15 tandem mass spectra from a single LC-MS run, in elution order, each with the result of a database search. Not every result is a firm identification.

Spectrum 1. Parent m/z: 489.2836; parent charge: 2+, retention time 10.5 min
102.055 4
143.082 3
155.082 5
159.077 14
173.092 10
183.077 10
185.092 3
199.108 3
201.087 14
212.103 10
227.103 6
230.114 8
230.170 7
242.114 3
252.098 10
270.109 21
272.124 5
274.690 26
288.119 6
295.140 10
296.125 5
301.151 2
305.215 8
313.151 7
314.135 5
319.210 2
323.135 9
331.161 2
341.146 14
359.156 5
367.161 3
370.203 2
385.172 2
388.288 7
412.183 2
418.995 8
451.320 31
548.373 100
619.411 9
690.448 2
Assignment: EGVGSPK[TMTpro] 25%
Neutral mass: 976.553 Da
Fragment ions:
- y2, 548.37
- y1, 451.32
- a2, 159.08
- tag ion, 305.22
- a1, 102.06
- int(GSP), 242.11
- int(GVGS), 301.15
- b5-H2O, 412.18

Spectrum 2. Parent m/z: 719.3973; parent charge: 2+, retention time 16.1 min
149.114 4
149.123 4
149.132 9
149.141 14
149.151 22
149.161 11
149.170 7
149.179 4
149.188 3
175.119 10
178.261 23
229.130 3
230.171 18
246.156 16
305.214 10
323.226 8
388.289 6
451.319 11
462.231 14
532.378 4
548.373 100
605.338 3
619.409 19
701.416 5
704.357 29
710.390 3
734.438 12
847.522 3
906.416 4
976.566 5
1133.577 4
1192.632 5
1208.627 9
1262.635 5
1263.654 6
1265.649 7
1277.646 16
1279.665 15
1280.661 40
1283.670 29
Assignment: K[TMTpro]VSDLESEAR 80%; alternatively [TMTpro]-KVSDLESEAR 10%
The peaks do not settle the modification site.
Species: Mus musculus
Neutral mass: 1436.780 Da
Fragment ions (top candidate):
- y6, 704.36
- b3, 619.41
- y2, 246.16
- y4, 462.23
- b4, 734.44
- tag ion, 305.21
- y1, 175.12
- b8, 1192.63
- b6, 976.57
- b2, 532.38
- y8, 906.42
- p-H2O++, 710.39
- y2-NH3, 229.13
- b5, 847.52

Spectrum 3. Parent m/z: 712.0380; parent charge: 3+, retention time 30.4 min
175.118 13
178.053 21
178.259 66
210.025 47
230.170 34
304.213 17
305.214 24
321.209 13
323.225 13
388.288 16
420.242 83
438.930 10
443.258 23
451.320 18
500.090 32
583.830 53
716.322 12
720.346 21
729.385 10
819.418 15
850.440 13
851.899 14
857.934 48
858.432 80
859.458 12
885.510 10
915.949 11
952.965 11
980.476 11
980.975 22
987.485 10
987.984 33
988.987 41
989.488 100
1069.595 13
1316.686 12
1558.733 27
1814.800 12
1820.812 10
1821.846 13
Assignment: [TMTpro]-N[Deamidated]GGGEVESVDYDRK[TMTpro] 75%
Neutral mass: 2133.092 Da
Fragment ions:
- b1, 420.24
- y13++ isotope, 858.43
- y13++, 857.93
- tag ion, 305.21
- y4++, 443.26
- b5, 720.35
- y1, 451.32
- y2++, 304.21
- b6, 819.42
- y4, 885.51

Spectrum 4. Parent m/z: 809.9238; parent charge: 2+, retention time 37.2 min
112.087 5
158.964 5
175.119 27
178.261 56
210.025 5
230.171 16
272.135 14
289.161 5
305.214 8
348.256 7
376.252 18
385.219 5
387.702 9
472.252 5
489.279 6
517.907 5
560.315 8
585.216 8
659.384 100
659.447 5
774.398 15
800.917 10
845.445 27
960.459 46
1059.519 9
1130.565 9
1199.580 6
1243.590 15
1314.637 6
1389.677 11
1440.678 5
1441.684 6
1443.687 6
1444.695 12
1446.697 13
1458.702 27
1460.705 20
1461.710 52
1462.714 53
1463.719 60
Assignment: [TMTpro]-ATD[Dehydrated]AEADVASLNR 40%; alternatively [TMTpro]-ATDAE[Dehydrated]ADVASLNR 25%; alternatively [TMTpro]-AT[Dehydrated]DAEADVASLNR 25%
The peaks do not settle the modification site.
Neutral mass: 1617.833 Da
Fragment ions (top candidate):
- y6, 659.38
- b7, 960.46
- y1, 175.12
- b1, 376.25
- y12, 1243.59
- b5, 774.40
- y2-NH3, 272.14
- p-H2O++, 800.92
- b8, 1059.52
- b9, 1130.57
- tag ion, 305.21
- y5, 560.32
- a1, 348.26
- b10-H2O, 1199.58
- y4, 489.28
- y4-NH3, 472.25
- y2, 289.16
- y3-NH3, 385.22
- R-NH3 immonium, 112.09

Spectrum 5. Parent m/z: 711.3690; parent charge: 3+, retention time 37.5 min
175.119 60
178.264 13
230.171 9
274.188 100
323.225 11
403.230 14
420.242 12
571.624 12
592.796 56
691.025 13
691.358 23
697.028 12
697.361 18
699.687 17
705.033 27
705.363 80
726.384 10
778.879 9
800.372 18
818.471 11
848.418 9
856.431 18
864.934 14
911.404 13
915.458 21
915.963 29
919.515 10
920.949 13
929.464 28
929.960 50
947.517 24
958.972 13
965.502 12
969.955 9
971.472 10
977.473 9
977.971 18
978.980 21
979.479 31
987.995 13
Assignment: [TMTpro]-DRLEEVREHMEEVR as its M+1 isotope 99%
Share of listed intensity explained: 63%
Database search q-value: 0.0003
Species: Mus musculus
Neutral mass: 2131.085 Da (M+1 peak)
Fragment ions:
- y2, 274.19
- p-NH3+++, 705.36
- y1, 175.12
- y9++, 592.80
- b12++ isotope, 929.96
- b12++, 929.46
- p-H2O+++, 705.03
- b5, 947.52
- y13++, 856.43
- y6, 800.37
- b11++, 864.93
- y3, 403.23
- b12-NH3++, 920.95
- y7-H2O, 911.40
- b1, 420.24
- b4, 818.47
- b9-NH3++, 726.38
- a5, 919.52

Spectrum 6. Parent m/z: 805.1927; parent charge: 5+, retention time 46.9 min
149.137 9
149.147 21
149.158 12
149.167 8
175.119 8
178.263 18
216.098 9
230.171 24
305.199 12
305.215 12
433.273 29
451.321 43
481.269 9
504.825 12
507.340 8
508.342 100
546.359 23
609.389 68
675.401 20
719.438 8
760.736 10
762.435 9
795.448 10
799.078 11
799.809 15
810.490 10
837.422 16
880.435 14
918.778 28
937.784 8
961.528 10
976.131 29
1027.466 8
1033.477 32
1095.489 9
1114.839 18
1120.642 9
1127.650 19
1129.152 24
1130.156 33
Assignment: [TMTpro]-QLESQALEEK[TMTpro]ERDDDDEDGDGDADGATGK[TMTpro] as its M+1 isotope 99%
Share of listed intensity explained: 65%
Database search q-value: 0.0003
Species: Mus musculus
Neutral mass: 4020.927 Da (M+1 peak)
Fragment ions:
- y2, 508.34
- y3, 609.39
- y1, 451.32
- b22+++, 1033.48
- b20+++, 976.13
- b1, 433.27
- b18+++, 918.78
- b2, 546.36
- b3, 675.40
- b16+++, 837.42
- b17+++, 880.44
- y3++, 305.20
- tag ion, 305.22
- b15+++, 799.08
- b6, 961.53
- b14+++, 760.74
- b4, 762.44
- b24+++, 1095.49
- int(SQ), 216.10
- y5-H2O, 719.44
- b19+++, 937.78

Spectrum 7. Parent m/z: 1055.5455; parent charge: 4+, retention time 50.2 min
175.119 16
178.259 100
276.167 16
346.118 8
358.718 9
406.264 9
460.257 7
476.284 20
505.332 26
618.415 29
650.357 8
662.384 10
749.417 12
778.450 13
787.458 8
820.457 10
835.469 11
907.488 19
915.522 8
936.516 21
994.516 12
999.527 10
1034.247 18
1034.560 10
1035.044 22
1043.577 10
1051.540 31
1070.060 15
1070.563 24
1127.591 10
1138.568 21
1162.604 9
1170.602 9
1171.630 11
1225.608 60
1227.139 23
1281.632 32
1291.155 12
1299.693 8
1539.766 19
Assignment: [TMTpro]-TVLC[Carbamidomethyl]GTC[Carbamidomethyl]GQPADK[TMTpro]AAGGAGAQVGGSISSGSSASSVTVTR as its M+1 isotope 95%
Share of listed intensity explained: 61%
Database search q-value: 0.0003
Neutral mass: 4218.153 Da (M+1 peak)
Fragment ions:
- y13, 1225.61
- b9, 1281.63
- y11, 1051.54
- b3, 618.42
- b2, 505.33
- b15++ isotope, 1070.56
- y12, 1138.57
- b6, 936.52
- y4, 476.28
- y17, 1539.77
- y9, 907.49
- y2, 276.17
- y1, 175.12
- b15++, 1070.06
- b4, 778.45
- y10, 994.52
- y7, 749.42
- b5, 835.47
- y8, 820.46
- y6, 662.38
- b1, 406.26
- b18++, 1162.60
- int(C[Carbamidomethyl]GQ), 346.12

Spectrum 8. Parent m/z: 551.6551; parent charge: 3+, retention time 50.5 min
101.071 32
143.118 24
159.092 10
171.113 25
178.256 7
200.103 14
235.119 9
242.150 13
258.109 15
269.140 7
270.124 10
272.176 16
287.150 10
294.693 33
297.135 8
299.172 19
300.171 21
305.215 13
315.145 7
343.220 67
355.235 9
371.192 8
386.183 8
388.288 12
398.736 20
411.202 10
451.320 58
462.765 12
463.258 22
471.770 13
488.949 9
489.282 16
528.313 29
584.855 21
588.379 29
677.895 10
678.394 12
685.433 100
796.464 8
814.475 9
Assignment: VAQWLIQEPHK[TMTpro] 99%
Share of listed intensity explained: 90%
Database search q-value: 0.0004
Species: Mus musculus
Neutral mass: 1651.943 Da
Fragment ions:
- y3, 685.43
- y3++, 343.22
- y1, 451.32
- y2++, 294.69
- Q immonium, 101.07
- y6++, 528.31
- y2, 588.38
- b2, 171.11
- a2, 143.12
- y5-NH3++, 463.26
- int(WL), 300.17
- y7++, 584.86
- y4-H2O++, 398.74
- b3, 299.17
- int(WL-CO), 272.18
- int(QE), 258.11
- int(AQ), 200.10
- int(IQ), 242.15
- tag ion, 305.22
- y5++, 471.77
- y8++ isotope, 678.39
- y5-H2O++, 462.77
- y8++, 677.90
- W immonium, 159.09
- int(QW-CO), 287.15
- int(LIQ), 355.24
- y4, 814.48
- int(PH), 235.12
- y4-H2O, 796.46
- int(AQW), 386.18
- int(IQE), 371.19
- int(QW), 315.15

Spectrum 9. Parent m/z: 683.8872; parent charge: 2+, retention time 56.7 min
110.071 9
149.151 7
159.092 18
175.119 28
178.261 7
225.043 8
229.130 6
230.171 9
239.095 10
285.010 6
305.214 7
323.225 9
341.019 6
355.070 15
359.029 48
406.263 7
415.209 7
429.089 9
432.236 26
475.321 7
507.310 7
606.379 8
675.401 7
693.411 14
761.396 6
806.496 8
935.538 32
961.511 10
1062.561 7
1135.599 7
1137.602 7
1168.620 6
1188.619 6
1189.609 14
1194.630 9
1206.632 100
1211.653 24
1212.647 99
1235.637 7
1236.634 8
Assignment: [TMTpro]-TTVSLEWAR 99%
Share of listed intensity explained: 30%
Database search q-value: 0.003
Species: Mus musculus
Neutral mass: 1365.760 Da
Fragment ions:
- b6, 935.54
- y1, 175.12
- y3, 432.24
- W immonium, 159.09
- b4, 693.41
- y8, 961.51
- b3, 606.38
- b5, 806.50
- b1, 406.26
- b4-H2O, 675.40
- b2, 507.31
- tag ion, 305.21
- y3-NH3, 415.21
- y6, 761.40
- y2-NH3, 229.13

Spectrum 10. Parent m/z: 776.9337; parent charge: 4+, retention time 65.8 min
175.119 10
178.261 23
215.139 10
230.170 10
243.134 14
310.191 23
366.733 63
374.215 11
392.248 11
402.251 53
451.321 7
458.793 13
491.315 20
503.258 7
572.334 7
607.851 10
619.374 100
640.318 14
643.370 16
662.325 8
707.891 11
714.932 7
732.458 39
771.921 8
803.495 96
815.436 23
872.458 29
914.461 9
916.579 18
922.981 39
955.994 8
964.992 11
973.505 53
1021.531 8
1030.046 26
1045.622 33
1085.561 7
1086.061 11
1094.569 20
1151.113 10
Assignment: [TMTpro]-SVQLAIEITTNSQEAAAK[TMTpro]HEAQR as its M+1 isotope 99%
Share of listed intensity explained: 76%
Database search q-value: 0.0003
Species: Mus musculus
Neutral mass: 3103.706 Da (M+1 peak)
Fragment ions:
- b3, 619.37
- b5, 803.50
- y15++, 973.51
- b4, 732.46
- y14++, 922.98
- b7, 1045.62
- y13++, 872.46
- y16++, 1030.05
- y12++, 815.44
- y17++, 1094.57
- b2, 491.32
- b6, 916.58
- y9++, 643.37
- y5, 640.32
- int(IE), 243.13
- y15-NH3++, 964.99
- y17-NH3++, 1086.06
- y10++, 707.89
- y3, 374.22
- b1, 392.25
- int(IT), 215.14
- y18++, 1151.11
- y1, 175.12
- y8++, 607.85
- y14-NH3++, 914.46
- y11++, 771.92
- y16-NH3++, 1021.53
- y7++, 572.33
- y4, 503.26
- y17-H2O++, 1085.56

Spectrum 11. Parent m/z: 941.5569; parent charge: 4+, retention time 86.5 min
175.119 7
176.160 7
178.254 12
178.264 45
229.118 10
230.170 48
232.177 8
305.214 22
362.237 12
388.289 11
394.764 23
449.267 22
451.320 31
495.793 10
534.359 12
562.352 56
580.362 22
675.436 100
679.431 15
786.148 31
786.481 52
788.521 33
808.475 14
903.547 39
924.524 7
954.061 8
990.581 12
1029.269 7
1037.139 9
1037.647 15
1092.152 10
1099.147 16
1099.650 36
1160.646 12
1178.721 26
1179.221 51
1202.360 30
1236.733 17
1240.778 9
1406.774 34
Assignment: [TMTpro]-GSLLIDSSTIDPSVSK[TMTpro]ELAK[TMTpro]EVEK[TMTpro] as its M+1 isotope 99%
Share of listed intensity explained: 68%
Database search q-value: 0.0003
Species: Mus musculus
Neutral mass: 3762.198 Da (M+1 peak)
Fragment ions:
- b4, 675.44
- b3, 562.35
- y13+++ isotope, 786.48
- y13++ isotope, 1179.22
- b6, 903.55
- b11, 1406.77
- b5, 788.52
- y13+++, 786.15
- y1, 451.32
- y13++, 1178.72
- y2, 580.36
- tag ion, 305.21
- b2, 449.27
- y3, 679.43
- y10++ isotope, 1037.65
- y4, 808.48
- b1, 362.24
- b9-H2O, 1160.65
- b7, 990.58
- a3, 534.36
- int(ID), 229.12
- y5, 1240.78
- y10++, 1037.14

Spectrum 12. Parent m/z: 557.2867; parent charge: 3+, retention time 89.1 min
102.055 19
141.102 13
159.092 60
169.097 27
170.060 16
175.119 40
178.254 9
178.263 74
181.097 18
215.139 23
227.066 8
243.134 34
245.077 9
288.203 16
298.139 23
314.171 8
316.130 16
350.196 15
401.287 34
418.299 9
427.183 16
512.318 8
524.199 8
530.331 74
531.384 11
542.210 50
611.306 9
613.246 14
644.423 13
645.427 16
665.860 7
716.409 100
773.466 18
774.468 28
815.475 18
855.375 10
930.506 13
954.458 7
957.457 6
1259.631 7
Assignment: LEAPAEEDVWEILR 99%
Share of listed intensity explained: 72%
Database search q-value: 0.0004
Species: Mus musculus
Neutral mass: 1668.838 Da
Fragment ions:
- y5, 716.41
- y4, 530.33
- W immonium, 159.09
- int(PAEED), 542.21
- y1, 175.12
- y3, 401.29
- b2, 243.13
- int(AP), 169.10
- a2, 215.14
- int(EAP), 298.14
- E immonium, 102.06
- y6, 815.48
- int(PAEE), 427.18
- int(WE), 316.13
- y2, 288.20
- y5-NH3++, 350.20
- y7, 930.51
- int(AP-CO), 141.10
- b8, 855.38
- int(ED), 245.08
- b6, 611.31
- b3, 314.17
- y4-H2O, 512.32
- int(ED-H2O), 227.07
- y10, 1259.63

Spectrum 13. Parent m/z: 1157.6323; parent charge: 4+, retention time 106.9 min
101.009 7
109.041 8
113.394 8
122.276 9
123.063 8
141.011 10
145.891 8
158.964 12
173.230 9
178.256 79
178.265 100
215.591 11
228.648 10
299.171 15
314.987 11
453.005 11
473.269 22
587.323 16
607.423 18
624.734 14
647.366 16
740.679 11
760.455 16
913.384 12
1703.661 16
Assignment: [TMTpro]-GSPTLNAEVQANLVGQLSSLEEK[TMTpro]DNPVC[Carbamidomethyl]TLMDK[TMTpro]R as its M+1 isotope 55%
Neutral mass: 4626.500 Da (M+1 peak)
Fragment ions:
- y2, 607.42
- b4, 647.37
- b5, 760.46

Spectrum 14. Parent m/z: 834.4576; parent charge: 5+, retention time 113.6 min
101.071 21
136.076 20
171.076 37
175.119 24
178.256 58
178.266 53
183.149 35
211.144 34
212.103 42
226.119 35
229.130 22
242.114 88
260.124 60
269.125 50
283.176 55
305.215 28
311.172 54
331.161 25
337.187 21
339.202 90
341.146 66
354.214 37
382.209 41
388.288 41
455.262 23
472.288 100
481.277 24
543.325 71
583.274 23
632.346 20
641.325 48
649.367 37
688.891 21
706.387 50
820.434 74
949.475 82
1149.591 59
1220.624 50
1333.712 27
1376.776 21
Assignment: TSAAPGGVPLQPQDLEFTK[TMTpro]LPNGLVIASLENYAPLSR 90%
Share of listed intensity explained: 78%
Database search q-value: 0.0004
Species: Mus musculus
Neutral mass: 4167.252 Da
Fragment ions:
- y4, 472.29
- int(PLQ), 339.20
- b3-H2O, 242.11
- y8, 949.48
- y7, 820.43
- y5, 543.33
- int(PQD), 341.15
- b3, 260.12
- y10, 1149.59
- int(PGGV), 311.17
- int(PNG), 269.13
- y6, 706.39
- y11, 1220.62
- b8, 641.33
- int(PN), 212.10
- int(LPNG), 382.21
- b2-H2O, 171.08
- int(PL-CO), 183.15
- int(QP), 226.12
- int(PL), 211.14
- tag ion, 305.22
- y12, 1333.71
- b4, 331.16
- y1, 175.12
- int(PNGLV), 481.28
- y4-NH3, 455.26
- int(PQDLE), 583.27
- Q immonium, 101.07
- Y immonium, 136.08

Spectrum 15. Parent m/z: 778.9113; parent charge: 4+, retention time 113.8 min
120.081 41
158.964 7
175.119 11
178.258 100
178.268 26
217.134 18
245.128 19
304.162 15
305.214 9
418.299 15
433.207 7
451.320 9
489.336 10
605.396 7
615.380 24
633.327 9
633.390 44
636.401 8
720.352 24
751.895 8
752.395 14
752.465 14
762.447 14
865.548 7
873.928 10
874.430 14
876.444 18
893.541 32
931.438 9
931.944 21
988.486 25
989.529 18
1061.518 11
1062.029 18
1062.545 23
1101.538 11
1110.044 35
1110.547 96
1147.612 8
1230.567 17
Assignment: [TMTpro]-IAGSFLPFLDEDRLEDLGVSSLEER as its M+1 isotope 85%
Share of listed intensity explained: 69%
Species: Mus musculus
Neutral mass: 3111.616 Da (M+1 peak)
Fragment ions:
- y19++ isotope, 1110.55
- b4, 633.39
- F immonium, 120.08
- y19++, 1110.04
- b6, 893.54
- b4-H2O, 615.38
- y6, 720.35
- y16++ isotope, 931.94
- int(PF), 245.13
- y9, 989.53
- int(PF-CO), 217.13
- y8, 876.44
- b1, 418.30
- y2, 304.16
- y15++ isotope, 874.43
- y13++ isotope, 752.40
- b5-H2O, 762.45
- y1, 175.12
- y19-NH3++, 1101.54
- y18++, 1061.52
- y15++, 873.93
- b2, 489.34
- y16++, 931.44
- tag ion, 305.21
- y5, 633.33
- y13++, 751.90
- a4, 605.40
- a6, 865.55
- y3, 433.21

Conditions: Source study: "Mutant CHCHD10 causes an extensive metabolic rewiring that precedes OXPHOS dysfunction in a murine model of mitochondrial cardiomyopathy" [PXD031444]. Taxonomy: Mus musculus. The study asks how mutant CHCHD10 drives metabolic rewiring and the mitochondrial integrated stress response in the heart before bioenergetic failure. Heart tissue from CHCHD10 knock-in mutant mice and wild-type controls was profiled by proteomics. Sample details: material: heart. Digestion was done with trypsin. Acquired on Orbitrap Fusion Lumos with HCD.